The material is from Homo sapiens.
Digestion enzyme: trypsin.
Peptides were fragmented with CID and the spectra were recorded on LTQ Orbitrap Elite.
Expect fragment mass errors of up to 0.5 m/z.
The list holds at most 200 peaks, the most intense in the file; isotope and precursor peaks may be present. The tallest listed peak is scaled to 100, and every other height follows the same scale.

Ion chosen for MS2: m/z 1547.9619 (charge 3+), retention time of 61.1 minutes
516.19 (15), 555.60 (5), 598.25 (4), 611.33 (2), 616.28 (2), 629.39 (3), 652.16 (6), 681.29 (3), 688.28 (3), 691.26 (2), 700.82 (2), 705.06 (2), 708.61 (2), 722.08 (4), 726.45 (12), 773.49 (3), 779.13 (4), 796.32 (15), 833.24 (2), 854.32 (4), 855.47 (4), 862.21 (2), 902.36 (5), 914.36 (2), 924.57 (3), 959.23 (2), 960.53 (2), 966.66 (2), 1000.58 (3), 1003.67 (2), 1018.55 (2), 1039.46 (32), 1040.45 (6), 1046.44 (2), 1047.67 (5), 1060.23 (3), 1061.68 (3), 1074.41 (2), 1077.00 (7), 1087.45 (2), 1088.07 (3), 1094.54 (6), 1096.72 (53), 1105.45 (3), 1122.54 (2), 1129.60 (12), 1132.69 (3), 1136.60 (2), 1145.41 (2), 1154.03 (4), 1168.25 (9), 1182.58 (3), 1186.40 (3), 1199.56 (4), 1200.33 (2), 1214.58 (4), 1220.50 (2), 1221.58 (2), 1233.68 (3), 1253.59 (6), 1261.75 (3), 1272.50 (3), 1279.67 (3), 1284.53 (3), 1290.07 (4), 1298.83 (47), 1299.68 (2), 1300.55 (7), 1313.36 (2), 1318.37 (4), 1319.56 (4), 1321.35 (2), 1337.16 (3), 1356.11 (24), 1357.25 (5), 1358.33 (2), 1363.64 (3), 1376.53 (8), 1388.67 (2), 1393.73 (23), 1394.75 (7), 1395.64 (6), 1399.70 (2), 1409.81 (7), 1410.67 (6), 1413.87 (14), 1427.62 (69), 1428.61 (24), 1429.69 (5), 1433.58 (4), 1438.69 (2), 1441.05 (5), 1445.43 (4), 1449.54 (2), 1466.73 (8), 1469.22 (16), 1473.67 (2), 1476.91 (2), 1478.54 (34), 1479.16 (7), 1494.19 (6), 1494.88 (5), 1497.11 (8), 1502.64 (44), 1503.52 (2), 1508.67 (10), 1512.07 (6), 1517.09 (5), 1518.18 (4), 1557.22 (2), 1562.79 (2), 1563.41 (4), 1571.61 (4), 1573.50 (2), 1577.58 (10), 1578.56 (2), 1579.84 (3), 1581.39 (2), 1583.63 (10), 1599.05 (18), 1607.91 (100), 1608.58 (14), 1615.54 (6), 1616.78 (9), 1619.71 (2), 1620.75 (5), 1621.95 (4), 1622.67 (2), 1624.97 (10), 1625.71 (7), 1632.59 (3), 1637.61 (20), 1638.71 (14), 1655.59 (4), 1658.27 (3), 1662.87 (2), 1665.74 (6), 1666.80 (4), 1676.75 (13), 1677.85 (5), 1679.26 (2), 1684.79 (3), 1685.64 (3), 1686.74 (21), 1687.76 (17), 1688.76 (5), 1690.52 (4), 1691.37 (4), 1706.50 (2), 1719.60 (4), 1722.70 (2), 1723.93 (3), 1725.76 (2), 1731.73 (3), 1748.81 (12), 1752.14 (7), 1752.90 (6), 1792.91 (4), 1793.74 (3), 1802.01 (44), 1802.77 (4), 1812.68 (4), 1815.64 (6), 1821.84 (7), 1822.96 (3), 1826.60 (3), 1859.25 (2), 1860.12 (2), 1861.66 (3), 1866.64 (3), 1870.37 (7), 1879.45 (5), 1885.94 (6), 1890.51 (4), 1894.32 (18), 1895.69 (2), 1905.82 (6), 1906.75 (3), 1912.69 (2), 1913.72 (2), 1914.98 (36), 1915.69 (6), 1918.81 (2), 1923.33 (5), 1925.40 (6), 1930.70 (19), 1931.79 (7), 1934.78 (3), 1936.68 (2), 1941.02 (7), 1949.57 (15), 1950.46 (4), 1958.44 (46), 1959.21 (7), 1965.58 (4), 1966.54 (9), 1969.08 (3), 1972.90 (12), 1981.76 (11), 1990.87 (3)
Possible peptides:
1. HLVC(+57.02)NGDQDC(+57.02)LDGSDEDDC(+57.02)EDVRAIDEDC(+57.02)SQYEPIPGSQK picked at isotope +1	0.80
Precursor neutral mass: 4640.864 Da (M+1 peak)
Fragment assignments: 516.19 [y5], 629.39 [y6], 681.29 [b6], 726.45 [y7], 796.32 [b7], 1039.46 [b9], 1040.45 [b9 iso1], 1096.72 [y19(2+)], 1129.60 [y10-NH3], 1168.25 [b20(2+)], 1199.56 [b10], 1233.68 [y11], 1298.83 [y22(2+)], 1356.11 [y23(2+)], 1376.53 [y12-NH3], 1393.73 [y12], 1394.75 [y12 iso1], 1413.87 [y24(2+)], 1427.62 [b12], 1428.61 [b12 iso1], 1469.22 [y25-H2O(2+)], 1478.54 [y25(2+)], 1502.64 [b26(2+)], 1508.67 [y13], 1571.61 [b14], 1607.91 [y28(2+)], 1624.97 [b28(2+)], 1637.61 [y14], 1638.71 [y14 iso1], 1686.74 [b15], 1687.76 [b15 iso1], 1802.01 [y31(2+)], 1815.64 [b16], 1930.70 [b17], 1931.79 [b17 iso1], 1958.44 [b33(2+)]